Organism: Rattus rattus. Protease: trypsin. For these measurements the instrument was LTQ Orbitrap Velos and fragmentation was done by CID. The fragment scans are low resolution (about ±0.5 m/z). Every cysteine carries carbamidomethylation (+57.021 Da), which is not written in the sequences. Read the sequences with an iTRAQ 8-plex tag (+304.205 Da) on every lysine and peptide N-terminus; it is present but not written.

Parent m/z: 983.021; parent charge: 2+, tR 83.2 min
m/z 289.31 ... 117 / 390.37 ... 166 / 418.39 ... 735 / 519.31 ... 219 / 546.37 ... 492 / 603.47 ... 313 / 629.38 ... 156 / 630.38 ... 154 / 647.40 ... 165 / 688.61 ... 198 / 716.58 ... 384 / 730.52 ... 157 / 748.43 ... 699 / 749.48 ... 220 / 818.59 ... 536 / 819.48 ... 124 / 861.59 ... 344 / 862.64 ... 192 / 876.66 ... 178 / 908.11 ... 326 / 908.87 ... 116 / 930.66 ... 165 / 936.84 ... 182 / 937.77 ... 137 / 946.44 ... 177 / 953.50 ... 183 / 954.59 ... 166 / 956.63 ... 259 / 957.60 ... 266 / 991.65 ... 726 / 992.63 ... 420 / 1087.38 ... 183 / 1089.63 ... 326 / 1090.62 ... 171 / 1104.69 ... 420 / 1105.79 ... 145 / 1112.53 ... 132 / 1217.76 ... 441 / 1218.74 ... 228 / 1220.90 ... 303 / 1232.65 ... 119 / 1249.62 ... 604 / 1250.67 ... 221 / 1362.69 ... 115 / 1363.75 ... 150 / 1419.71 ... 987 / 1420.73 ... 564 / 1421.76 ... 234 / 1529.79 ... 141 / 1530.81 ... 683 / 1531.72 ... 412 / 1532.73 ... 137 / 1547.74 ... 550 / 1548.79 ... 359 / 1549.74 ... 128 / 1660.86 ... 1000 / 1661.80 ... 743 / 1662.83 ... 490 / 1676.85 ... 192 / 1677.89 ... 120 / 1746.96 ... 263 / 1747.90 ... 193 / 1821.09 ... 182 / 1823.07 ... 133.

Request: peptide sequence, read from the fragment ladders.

The precursor m/z of 983.021 at charge 2+ translates to a neutral mass of 1964.027 Da.

Starting from water plus a proton (19.018), the y series reads from the C-terminus:
y2 289.31: +270.29 = a gap that fits N + R (order open)
y4 519.31: +230.00 = a gap that fits D + D, or E + T, or M + V (order open)
y5 647.40: +128.09 = Q
y6 748.43: +101.03 = T
y7 861.59: +113.16 = L/I
y9 1089.63: +228.04 = a gap that fits D + L/I, or E + V, or M + P, or N + N (order open)
y10 1249.62: +159.99 = C(+57.02)
y11 1362.69: +113.07 = L/I
y12 1419.71: +57.02 = G
y13 1547.74: +128.03 = Q
From the last y ion up to MH+: 417.29 = L/I with the terminal +304.21

The b-ion series, read from the N-terminus, with a start of 1.007 (one proton):
b1 418.39: +417.38 = L/I with the terminal +304.21
b2 546.37: +127.98 = Q
b3 603.47: +57.10 = G
b4 716.58: +113.11 = L/I
b5 876.66: +160.08 = C(+57.02)
b6 991.65: +114.99 = D
b7 1104.69: +113.04 = L/I
b8 1217.76: +113.07 = L/I
b? 1676.85: +459.09 = a stretch of undetermined residues
Going from the last b ion to the whole peptide (MH+ minus water): 270.17 = a gap that fits N + R (order open)

Reading, N- to C-terminus: LQGLCDLLTQ(230.00 Da)(270.29 Da) (unresolved stretches are given as masses). I and L are not distinguished.

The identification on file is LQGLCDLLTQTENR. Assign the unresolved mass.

230.00 Da is TE, whose residues add up to 230.090.
270.29 Da is NR, whose residues add up to 270.144.
Calculated mass 1964.030 Da; observed 1964.027 Da.

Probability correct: 99%
Matched peaks:
* 289.31 = y2
* 390.37 = a1
* 418.39 = b1
* 519.31 = y4
* 546.37 = b2
* 603.47 = b3
* 629.38 = y5-H2O
* 647.40 = y5
* 688.61 = a4
* 716.58 = b4
* 748.43 = y6
* 749.48 = y6 M+1
* 861.59 = y7
* 862.64 = y7 M+1
* 876.66 = b5
* 956.63 = y8-H2O
* 957.60 = y8-NH3
* 991.65 = b6
* 992.63 = b6 M+1
* 1089.63 = y9
* 1090.62 = y9 M+1
* 1104.69 = b7
* 1105.79 = b7 M+1
* 1217.76 = b8
* 1218.74 = b8 M+1
* 1232.65 = y10-NH3
* 1249.62 = y10
* 1250.67 = y10 M+1
* 1362.69 = y11
* 1419.71 = y12
* 1420.73 = y12 M+1
* 1529.79 = y13-H2O
* 1530.81 = y13-NH3 or b11-NH3
* 1547.74 = y13
* 1548.79 = y13 M+1
* 1676.85 = b12
* 1677.89 = b12 M+1